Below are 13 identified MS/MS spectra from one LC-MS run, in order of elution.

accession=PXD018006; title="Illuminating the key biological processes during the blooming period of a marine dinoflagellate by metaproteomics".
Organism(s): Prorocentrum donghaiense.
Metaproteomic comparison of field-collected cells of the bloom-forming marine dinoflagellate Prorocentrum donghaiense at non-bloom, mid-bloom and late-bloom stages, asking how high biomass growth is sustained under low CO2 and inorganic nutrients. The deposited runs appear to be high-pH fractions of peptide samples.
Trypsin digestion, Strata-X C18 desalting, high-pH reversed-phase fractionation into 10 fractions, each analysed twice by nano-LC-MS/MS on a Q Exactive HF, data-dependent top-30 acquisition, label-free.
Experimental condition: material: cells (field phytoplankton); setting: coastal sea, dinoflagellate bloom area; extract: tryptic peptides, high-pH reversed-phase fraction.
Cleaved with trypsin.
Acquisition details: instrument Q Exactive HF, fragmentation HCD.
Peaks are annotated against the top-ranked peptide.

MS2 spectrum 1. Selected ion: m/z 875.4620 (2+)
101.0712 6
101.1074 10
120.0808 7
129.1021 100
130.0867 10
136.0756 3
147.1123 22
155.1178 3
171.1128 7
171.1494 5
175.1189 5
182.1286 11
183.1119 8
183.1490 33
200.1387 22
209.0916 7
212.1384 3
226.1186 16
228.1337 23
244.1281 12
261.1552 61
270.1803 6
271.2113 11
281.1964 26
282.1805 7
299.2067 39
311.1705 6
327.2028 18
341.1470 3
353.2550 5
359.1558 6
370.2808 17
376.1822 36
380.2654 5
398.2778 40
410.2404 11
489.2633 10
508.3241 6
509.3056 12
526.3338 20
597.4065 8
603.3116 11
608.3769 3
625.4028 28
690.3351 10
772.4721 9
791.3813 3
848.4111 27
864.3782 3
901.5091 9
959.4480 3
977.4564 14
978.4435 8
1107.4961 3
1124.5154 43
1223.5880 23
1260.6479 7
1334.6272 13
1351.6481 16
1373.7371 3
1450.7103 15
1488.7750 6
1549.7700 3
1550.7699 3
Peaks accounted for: Imm-Q = 101.07; a1 = 101.11; Imm-F = 120.08; y1-H2O = 129.10; y1-NH3 = 130.09; y1 = 147.11; int. AV = 171.11; b2-H2O = 182.13; b2-NH3 = 183.11; b2 = 200.14; int. VQ = 228.13; y2-NH3 = 244.13; y2 = 261.16; int. AVV = 270.18; a3 = 271.21; b3-H2O = 281.20; b3-NH3 = 282.18; b3 = 299.21; int. VVQ = 327.20; y3-NH3 = 359.16; a4 = 370.28; y3 = 376.18; b4-H2O = 380.27; b4 = 398.28; y4 = 489.26; b5-H2O = 508.32; b5-NH3 = 509.31; b5 = 526.33; a6 = 597.41; y5 = 603.31; b6-NH3 = 608.38; b6 = 625.40; y6 = 690.34; b7 = 772.47; y7 = 791.38; y8 = 848.41; b8 = 901.51; y9-H2O = 959.45; y9 = 977.46; y10-NH3 = 1107.50; y10 = 1124.52; y11 = 1223.59; b12 = 1260.65; y12-NH3 = 1334.63; y12 = 1351.65; b13 = 1373.74; y13 = 1450.71; b14 = 1488.78; y14 = 1549.77; y14 M+1 = 1550.77
What it could be:
- KAVVQVFEGTSNIDNK via the M+1 peak [secure]
Matched intensity: 88%; Bonds covered: 14 of 15; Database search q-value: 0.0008; Order not shown by the fragments: K1-A2

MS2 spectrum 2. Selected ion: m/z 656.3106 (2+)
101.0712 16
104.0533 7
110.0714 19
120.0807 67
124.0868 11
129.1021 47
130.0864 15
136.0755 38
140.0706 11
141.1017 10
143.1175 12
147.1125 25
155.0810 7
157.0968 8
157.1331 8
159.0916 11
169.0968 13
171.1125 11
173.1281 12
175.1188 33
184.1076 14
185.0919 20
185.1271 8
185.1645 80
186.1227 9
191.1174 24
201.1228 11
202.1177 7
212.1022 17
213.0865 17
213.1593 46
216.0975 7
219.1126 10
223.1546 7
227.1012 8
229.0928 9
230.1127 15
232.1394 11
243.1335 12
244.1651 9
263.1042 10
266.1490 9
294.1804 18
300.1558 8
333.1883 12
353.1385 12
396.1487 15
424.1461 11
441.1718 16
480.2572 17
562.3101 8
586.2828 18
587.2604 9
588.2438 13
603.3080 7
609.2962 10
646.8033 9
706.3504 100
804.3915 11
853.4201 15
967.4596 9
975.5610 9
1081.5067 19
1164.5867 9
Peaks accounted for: a1 = 101.07; Imm-F = 120.08; y1 = 175.12; a2 = 202.12; b2-H2O = 212.10; b2-NH3 = 213.09; b2 = 230.11; y2 = 232.14; y3 = 333.19; b4-NH3 = 441.17; y4 = 480.26; b5-H2O = 587.26; b5-NH3 = 588.24; y5 = 609.30; parent-H2O 2+ = 646.80; y6 = 706.35; y7 = 853.42; y8 = 967.46; y9 = 1081.51
What it could be:
- QTNNFPEFTGR via the M+1 peak [secure]
Matched intensity: 38%; Bonds covered: 9 of 10; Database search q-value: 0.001; Order not shown by the fragments: Q1-T2

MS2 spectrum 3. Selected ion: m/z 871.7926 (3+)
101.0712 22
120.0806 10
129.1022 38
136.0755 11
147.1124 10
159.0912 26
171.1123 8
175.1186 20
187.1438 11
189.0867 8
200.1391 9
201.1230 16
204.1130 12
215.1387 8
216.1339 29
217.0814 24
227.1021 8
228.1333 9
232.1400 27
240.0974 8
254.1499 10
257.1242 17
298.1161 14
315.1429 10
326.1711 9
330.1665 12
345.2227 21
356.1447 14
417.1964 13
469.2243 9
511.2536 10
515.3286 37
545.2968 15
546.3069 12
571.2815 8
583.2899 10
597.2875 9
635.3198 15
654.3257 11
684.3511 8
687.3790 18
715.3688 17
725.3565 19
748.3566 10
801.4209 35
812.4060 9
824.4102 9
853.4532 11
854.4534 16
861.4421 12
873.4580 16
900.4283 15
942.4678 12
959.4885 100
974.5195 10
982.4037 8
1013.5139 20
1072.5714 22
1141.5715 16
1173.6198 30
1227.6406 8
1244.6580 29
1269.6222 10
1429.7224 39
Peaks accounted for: Imm-Q = 101.07; int. VA = 171.11; y1 = 175.12; int. TI-CO = 187.14; a2 = 189.09; int. QV-CO = 200.14; int. IS = 201.12; int. TI = 215.14; int. SK = 216.13; b2 = 217.08; int. PE = 227.10; int. QV = 228.13; y2 = 232.14; int. QQ = 257.12; b3 = 330.17; y3 = 345.22; int. PEE = 356.14; b4 = 417.20; y5 = 515.33; b5 = 545.30; int. PEEIQ = 597.29; b11 2+ = 635.32; y7 = 687.38; y8 = 801.42; y9-H2O = 854.45; b8 = 900.43; y10-NH3 = 942.47; y10 = 959.49; b9 = 1013.51; y11 = 1072.57; b10 = 1141.57; y12 = 1173.62; y13-NH3 = 1227.64; y13 = 1244.66; b11 = 1269.62
What it could be:
- TDISKPEEIQQVATISANGDAVIGR via the M+1 peak [secure]
Matched intensity: 64%; Bonds covered: 18 of 24; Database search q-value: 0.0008; Order not shown by the fragments: T1-D2, P6-E8, S16-A17, G19-D20, A21-V22

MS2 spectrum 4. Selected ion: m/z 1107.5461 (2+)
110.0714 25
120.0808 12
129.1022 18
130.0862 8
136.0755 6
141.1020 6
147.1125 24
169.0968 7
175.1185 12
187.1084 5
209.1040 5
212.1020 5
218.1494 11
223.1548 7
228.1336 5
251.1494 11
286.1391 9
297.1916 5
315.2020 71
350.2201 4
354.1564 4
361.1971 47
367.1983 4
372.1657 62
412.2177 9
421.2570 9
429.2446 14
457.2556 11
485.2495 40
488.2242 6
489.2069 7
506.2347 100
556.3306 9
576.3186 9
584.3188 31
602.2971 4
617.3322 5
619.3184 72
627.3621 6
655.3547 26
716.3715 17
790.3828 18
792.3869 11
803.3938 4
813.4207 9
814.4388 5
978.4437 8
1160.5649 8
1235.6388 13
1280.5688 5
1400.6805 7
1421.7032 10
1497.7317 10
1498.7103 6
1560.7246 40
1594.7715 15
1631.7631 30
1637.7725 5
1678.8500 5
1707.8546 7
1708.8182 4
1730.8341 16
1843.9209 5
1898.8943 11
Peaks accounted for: Imm-F = 120.08; y1-H2O = 129.10; y1-NH3 = 130.09; int. PA-CO = 141.10; y1 = 147.11; int. PA = 169.10; int. NP = 212.10; y2 = 218.15; y3-H2O = 297.19; y3 = 315.20; y4-NH3 = 412.22; y4 = 429.24; b4-H2O = 488.22; b4-NH3 = 489.21; b4 = 506.23; y5 = 576.32; b5-NH3 = 602.30; int. PPPPID = 617.33; b5 = 619.32; b6 = 716.37; y7 = 792.39; b7 = 813.42; y9 = 978.44; b11 = 1235.64; b13 = 1421.70; y14 = 1497.73; y15 = 1594.77; b15 = 1637.77; y16 = 1707.85; b17 = 1898.89
What it could be:
- RSFDIPPPPIDADSEFNPAK via the M+1 peak [secure]
Matched intensity: 51%; Bonds covered: 11 of 19; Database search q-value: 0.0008; Order not shown by the fragments: R1-D4, P8-D11, A12-D13, S14-E15

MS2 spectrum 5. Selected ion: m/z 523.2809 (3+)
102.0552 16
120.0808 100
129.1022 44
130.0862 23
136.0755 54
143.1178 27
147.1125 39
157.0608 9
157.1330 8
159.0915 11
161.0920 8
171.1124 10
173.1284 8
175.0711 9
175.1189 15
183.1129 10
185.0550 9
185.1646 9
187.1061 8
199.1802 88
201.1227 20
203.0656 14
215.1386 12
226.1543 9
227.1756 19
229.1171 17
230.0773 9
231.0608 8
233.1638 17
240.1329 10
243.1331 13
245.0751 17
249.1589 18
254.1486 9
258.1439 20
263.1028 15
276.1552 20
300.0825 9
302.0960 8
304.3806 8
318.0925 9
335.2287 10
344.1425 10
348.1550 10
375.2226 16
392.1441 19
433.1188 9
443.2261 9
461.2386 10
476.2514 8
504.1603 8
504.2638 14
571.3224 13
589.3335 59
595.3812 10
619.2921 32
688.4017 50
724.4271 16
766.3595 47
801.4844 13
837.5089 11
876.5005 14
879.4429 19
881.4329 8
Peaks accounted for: Imm-E = 102.06; Imm-F = 120.08; y1-H2O = 129.10; y1-NH3 = 130.09; Imm-Y = 136.08; y1 = 147.11; int. SL-CO = 173.13; int. SL-H2O = 183.11; int. SL = 201.12; b2 = 226.15; int. EV = 229.12; int. DE = 245.08; y2-H2O = 258.14; int. FD = 263.10; y2 = 276.16; int. DEV = 344.14; int. PYS = 348.16; y3 = 375.22; int. FDE = 392.14; int. PYSL = 461.24; b4 = 476.25; y4 = 504.26; b5-H2O = 571.32; b5 = 589.33; y5 = 619.29; b6 = 688.40; y6 = 766.36; b7 = 801.48; y7 = 879.44
What it could be:
- KPYSLVLFDEVEK via the M+1 peak [probable]
Matched intensity: 61%; Bonds covered: 10 of 12; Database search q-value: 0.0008; Order not shown by the fragments: K1-P2, Y3-S4

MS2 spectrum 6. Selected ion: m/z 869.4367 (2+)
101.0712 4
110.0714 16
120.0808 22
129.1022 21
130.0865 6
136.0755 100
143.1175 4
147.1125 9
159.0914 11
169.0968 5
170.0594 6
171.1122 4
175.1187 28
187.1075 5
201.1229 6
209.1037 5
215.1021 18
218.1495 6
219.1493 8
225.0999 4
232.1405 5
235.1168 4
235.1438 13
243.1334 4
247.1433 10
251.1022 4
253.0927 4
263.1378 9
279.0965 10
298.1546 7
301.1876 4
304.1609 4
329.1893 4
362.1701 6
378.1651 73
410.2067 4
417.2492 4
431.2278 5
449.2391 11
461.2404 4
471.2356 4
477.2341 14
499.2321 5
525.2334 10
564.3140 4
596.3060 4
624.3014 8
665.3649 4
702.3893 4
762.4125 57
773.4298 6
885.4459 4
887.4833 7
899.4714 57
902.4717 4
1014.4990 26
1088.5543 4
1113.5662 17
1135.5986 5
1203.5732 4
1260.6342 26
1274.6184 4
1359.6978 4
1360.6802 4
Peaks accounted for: Imm-H = 110.07; Imm-F = 120.08; Imm-Y = 136.08; y1 = 175.12; a2 = 187.11; b2 = 215.10; int. VF-CO = 219.15; int. DH-CO = 225.10; int. HP = 235.12; int. YV-CO = 235.14; int. LE = 243.13; int. VF = 247.14; int. DY-CO = 251.10; int. DH = 253.09; int. YV = 263.14; int. DY = 279.10; y2 = 304.16; int. FVD = 362.17; b3 = 378.17; int. YVF = 410.21; y3 = 417.25; a4 = 449.24; int. VFVD = 461.24; b4 = 477.23; int. FVDH = 499.23; int. DYVF = 525.23; y4 = 564.31; a5 = 596.31; b5 = 624.30; y5 = 665.36; y6 = 762.41; y7 = 899.47; y8 = 1014.50; y9 = 1113.57; y10 = 1260.63; y11 = 1359.70
What it could be:
- VDYVFVDHPTFLER via the M+1 peak [secure]
Matched intensity: 79%; Bonds covered: 12 of 13; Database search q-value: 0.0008; Order not shown by the fragments: V1-D2

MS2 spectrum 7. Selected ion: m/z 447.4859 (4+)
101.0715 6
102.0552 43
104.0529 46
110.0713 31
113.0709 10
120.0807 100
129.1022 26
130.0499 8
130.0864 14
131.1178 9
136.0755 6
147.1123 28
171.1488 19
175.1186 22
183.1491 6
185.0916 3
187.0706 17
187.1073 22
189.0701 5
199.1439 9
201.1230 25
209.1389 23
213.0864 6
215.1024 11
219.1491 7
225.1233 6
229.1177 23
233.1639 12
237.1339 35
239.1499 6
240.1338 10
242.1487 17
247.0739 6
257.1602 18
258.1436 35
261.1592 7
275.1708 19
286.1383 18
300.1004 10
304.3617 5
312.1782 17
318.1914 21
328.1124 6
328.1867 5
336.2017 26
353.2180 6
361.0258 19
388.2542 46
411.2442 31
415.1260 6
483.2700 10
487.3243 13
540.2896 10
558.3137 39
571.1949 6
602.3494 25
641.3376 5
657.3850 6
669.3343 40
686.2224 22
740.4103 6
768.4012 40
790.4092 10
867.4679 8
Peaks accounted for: Imm-Q = 101.07; Imm-E = 102.06; Imm-M = 104.05; Imm-H = 110.07; Imm-F = 120.08; y1-H2O = 129.10; y1-NH3 = 130.09; y1 = 147.11; int. VV-CO = 171.15; int. GE = 187.07; int. DV-CO = 187.11; int. GM = 189.07; int. VV = 199.14; int. EV-CO = 201.12; a2 = 209.14; int. DV = 215.10; int. EV = 229.12; b2 = 237.13; int. LQ = 242.15; int. MD = 247.07; y2-H2O = 257.16; y2-NH3 = 258.14; y2 = 275.17; int. GEV = 286.14; b3-H2O = 318.19; int. EVV = 328.19; b3 = 336.20; y3 = 388.25; b4 = 483.27; y4 = 487.32; b5 = 540.29; y5 = 602.35; a6 = 641.34; b6 = 669.33; a7 = 740.41; b7 = 768.40; y7 = 790.41; b8 = 867.47
What it could be:
- HVVFGEVVEGMDVLQK via the M+1 peak [secure]
Matched intensity: 75%; Bonds covered: 13 of 15; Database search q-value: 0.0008; Order not shown by the fragments: H1-V2, G10-M11

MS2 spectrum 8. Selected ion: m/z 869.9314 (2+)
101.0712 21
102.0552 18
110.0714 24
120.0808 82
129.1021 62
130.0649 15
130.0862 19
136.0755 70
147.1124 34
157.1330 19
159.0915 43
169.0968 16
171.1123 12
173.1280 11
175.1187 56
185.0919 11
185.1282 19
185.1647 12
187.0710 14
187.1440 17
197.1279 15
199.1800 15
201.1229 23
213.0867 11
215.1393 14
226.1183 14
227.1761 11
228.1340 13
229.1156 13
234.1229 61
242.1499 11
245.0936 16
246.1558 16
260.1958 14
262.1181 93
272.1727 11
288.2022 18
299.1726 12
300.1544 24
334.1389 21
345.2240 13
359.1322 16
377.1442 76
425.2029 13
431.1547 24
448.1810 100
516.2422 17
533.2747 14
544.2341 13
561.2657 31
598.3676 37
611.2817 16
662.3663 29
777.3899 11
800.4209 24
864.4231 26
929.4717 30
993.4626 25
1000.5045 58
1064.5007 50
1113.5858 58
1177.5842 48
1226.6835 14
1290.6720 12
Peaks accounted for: Imm-E = 102.06; Imm-F = 120.08; int. AI-CO = 157.13; int. GI = 171.11; y1 = 175.12; int. AI = 185.13; int. DA = 187.07; int. IL-CO = 199.18; int. IL = 227.18; a2 = 234.12; b2-NH3 = 245.09; y2 = 246.16; b2 = 262.12; int. DAI = 300.15; int. FDA = 334.14; y3 = 345.22; b3-H2O = 359.13; b3 = 377.14; b4-NH3 = 431.15; b4 = 448.18; a5 = 533.27; b5-NH3 = 544.23; b5 = 561.27; y6-CH4SO = 598.37; y6 = 662.37; y7 = 777.39; y8-CH4SO = 800.42; y8 = 864.42; y9-CH4SO = 929.47; y9 = 993.46; y10-CH4SO = 1000.50; y10 = 1064.50; y11-CH4SO = 1113.59; y11 = 1177.58; y12 = 1290.67
What it could be:
- NFDAILAESDGIM(+15.99)VAR via the M+1 peak [secure]
Matched intensity: 67%; Bonds covered: 12 of 15; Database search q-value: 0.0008; Order not shown by the fragments: N1-F2, G11-M13

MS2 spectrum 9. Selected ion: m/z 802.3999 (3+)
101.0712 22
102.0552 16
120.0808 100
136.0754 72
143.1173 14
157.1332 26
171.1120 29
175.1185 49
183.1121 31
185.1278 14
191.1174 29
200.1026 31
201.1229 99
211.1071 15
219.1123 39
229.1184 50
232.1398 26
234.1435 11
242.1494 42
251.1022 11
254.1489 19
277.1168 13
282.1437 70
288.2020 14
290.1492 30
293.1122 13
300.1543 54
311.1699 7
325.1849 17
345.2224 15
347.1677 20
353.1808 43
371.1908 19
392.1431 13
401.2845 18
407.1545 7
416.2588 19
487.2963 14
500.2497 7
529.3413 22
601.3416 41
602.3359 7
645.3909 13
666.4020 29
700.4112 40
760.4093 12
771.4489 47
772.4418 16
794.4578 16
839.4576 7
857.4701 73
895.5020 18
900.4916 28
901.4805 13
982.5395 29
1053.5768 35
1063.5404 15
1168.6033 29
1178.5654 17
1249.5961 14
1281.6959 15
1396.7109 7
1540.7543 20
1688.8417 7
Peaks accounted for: Imm-Q = 101.07; a1 = 102.06; Imm-F = 120.08; int. VA-CO = 143.12; int. VA = 171.11; y1 = 175.12; int. AF-CO = 191.12; int. AQ = 200.10; a2 = 201.12; b2-H2O = 211.11; int. AF = 219.11; b2 = 229.12; int. QL = 242.15; b3-H2O = 282.14; y2 = 288.20; int. AAF = 290.15; b3 = 300.15; int. FAQ = 347.17; b4-H2O = 353.18; b4 = 371.19; y3 = 401.28; int. FGSD = 407.15; b5-H2O = 500.25; y4 = 529.34; y5 = 666.40; y6 = 794.46; y7 = 895.50; y8 = 982.54; y9 = 1053.58; y10 = 1168.60; y11 = 1281.70; y12 = 1396.71; y14 = 1540.75
What it could be:
- EVAAFAQFGSDLDASTQHQLLR via the M+1 peak [probable]
Matched intensity: 61%; Bonds covered: 16 of 21; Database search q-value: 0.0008; Order not shown by the fragments: E1-V2, F5-F8, G9-S10

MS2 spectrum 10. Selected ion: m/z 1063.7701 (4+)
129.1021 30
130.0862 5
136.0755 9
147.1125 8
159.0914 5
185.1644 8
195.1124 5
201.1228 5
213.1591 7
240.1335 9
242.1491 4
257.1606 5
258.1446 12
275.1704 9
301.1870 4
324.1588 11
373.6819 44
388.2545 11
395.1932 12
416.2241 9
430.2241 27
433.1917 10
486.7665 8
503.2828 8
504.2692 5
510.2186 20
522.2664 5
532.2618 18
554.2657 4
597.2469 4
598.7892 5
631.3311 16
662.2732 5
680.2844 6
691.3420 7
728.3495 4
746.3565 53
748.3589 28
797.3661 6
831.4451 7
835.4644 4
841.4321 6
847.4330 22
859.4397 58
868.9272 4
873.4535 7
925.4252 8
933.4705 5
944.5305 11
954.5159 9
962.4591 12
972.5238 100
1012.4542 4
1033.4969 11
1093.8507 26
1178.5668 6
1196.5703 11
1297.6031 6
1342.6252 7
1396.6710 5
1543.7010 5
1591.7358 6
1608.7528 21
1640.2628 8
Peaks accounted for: y1-H2O = 129.10; y1-NH3 = 130.09; Imm-Y = 136.08; y1 = 147.11; int. PP = 195.11; int. TV = 201.12; int. IQ = 242.15; y2-H2O = 257.16; y2-NH3 = 258.14; y2 = 275.17; b7 2+ = 373.68; y3 = 388.25; int. PPEA = 395.19; b8 2+ = 430.22; b4 = 433.19; b9 2+ = 486.77; y4 = 503.28; a5 = 504.27; int. PPEAD = 510.22; b5 = 532.26; int. PPEADS = 597.25; y11 2+ = 598.79; b6 = 631.33; y6 = 691.34; b7-H2O = 728.35; b7 = 746.36; y7 = 748.36; a8 = 831.45; b8-H2O = 841.43; y8 = 847.43; b8 = 859.44; y16 2+ = 868.93; a9 = 944.53; b9-H2O = 954.52; y9 = 962.46; b9 = 972.52; y10 = 1033.50; y31 3+ = 1093.85; y12 = 1297.60; y13 = 1396.67; y30 2+ = 1591.74; y15 = 1608.75; y31 2+ = 1640.26
What it could be:
- HSHAVVDILPPEADSTVQSLAMSEKPDVTYADVGGMDIQK via the M+1 peak [secure]
Matched intensity: 83%; Bonds covered: 21 of 39; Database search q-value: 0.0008; Order not shown by the fragments: H1-A4, P11-E24, P26-D27, G35-M36

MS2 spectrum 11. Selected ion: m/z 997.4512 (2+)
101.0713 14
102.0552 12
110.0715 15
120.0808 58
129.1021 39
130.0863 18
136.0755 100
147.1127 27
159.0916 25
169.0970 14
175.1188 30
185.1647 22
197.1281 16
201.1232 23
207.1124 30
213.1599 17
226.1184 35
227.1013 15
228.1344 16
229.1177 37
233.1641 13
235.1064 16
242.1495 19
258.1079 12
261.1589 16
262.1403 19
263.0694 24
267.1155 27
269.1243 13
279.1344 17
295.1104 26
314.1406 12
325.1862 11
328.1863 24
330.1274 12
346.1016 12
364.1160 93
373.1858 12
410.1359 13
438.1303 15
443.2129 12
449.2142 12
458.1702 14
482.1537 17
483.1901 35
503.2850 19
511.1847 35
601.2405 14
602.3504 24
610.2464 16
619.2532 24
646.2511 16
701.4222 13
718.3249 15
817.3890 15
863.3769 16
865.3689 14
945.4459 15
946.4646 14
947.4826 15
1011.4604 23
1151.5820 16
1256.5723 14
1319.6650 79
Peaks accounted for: Imm-Q = 101.07; Imm-F = 120.08; y1-H2O = 129.10; y1-NH3 = 130.09; Imm-Y = 136.08; y1 = 147.11; int. PAG = 226.12; y2 = 262.14; b3-H2O = 346.10; b3 = 364.12; int. PAGF = 373.19; int. DM(+15.99)F = 410.14; a4 = 483.19; y4 = 503.29; b4 = 511.18; y5 = 602.35; b5-CH4SO = 610.25; int. PAGFMD = 619.25; y6 = 701.42; y8 = 947.48; y10 = 1151.58; y12 = 1319.67
What it could be:
- TDM(+15.99)FYPAGFMDVVQIDK via the M+1 peak [probable]
Matched intensity: 49%; Bonds covered: 10 of 16; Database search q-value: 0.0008; Order not shown by the fragments: T1-M3, P6-A7, G8-F9, M10-D11, Q14-I15

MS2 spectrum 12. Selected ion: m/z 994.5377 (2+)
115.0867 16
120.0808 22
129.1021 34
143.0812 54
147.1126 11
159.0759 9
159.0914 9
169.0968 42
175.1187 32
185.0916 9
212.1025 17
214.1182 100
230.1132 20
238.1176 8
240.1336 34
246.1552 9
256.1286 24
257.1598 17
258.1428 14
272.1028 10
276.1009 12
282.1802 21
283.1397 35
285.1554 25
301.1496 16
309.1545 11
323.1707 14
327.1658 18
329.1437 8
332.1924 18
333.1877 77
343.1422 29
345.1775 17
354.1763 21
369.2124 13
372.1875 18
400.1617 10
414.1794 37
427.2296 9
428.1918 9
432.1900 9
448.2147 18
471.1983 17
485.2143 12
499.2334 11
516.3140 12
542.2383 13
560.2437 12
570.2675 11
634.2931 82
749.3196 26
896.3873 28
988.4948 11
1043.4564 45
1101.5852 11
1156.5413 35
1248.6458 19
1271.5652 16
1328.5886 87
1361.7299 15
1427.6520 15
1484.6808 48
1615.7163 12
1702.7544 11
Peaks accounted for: Imm-F = 120.08; y1-H2O = 129.10; y1 = 147.11; b2-H2O = 240.13; y2-H2O = 257.16; b2 = 258.14; b3-H2O = 327.17; y3 = 332.19; b3 = 345.18; y5 = 516.31; y9 = 988.49; y10 = 1101.59; y11 = 1248.65; y12 = 1361.73
What it could be:
- EKSPAIIFIDELDAIGQK via the M+1 peak [probable]
Matched intensity: 17%; Bonds covered: 9 of 17; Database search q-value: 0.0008; Order not shown by the fragments: E1-K2, P4-I6, D10-D13, A14-I15, G16-Q17

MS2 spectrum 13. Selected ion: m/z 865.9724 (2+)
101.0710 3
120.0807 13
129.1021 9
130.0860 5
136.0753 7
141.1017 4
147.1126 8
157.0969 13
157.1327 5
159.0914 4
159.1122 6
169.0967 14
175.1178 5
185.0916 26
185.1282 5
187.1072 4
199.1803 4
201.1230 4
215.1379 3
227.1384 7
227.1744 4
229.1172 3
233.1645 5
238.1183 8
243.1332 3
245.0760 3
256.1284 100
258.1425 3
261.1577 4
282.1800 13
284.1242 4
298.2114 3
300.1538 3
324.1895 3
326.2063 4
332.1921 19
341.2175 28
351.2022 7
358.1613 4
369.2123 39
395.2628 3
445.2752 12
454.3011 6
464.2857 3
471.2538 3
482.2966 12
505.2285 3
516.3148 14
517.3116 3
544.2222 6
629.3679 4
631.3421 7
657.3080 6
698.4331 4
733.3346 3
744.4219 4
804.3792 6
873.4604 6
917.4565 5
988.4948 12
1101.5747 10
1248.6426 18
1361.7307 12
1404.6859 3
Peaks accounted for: Imm-Q = 101.07; Imm-F = 120.08; y1-H2O = 129.10; y1-NH3 = 130.09; int. PA-CO = 141.10; y1 = 147.11; a2 = 157.10; int. AI-CO = 157.13; int. PA = 169.10; b2 = 185.09; int. AI = 185.13; int. II-CO = 199.18; int. ID-CO = 201.12; int. EL-CO = 215.14; int. II = 227.17; int. ID = 229.12; int. IF-CO = 233.16; b3-H2O = 238.12; int. EL = 243.13; int. DE = 245.08; b3 = 256.13; y2-NH3 = 258.14; int. IF = 261.16; int. PAI = 282.18; int. AII = 298.21; int. LDA = 300.15; y3 = 332.19; a4 = 341.22; b4-H2O = 351.20; int. IDE = 358.16; b4 = 369.21; int. PAII = 395.26; y4 = 445.28; a5 = 454.30; b5-H2O = 464.29; b5 = 482.30; int. FIDE = 505.23; y5 = 516.31; b6 = 629.37; y6 = 631.34; y7 = 744.42; y8 = 873.46; y9 = 988.49; y10 = 1101.57; y11 = 1248.64; y12 = 1361.73
What it could be:
- SPAIIFIDELDAIGQK via the M+1 peak [secure]
Matched intensity: 86%; Bonds covered: 13 of 15; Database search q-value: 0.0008; Order not shown by the fragments: S1-P2, G14-Q15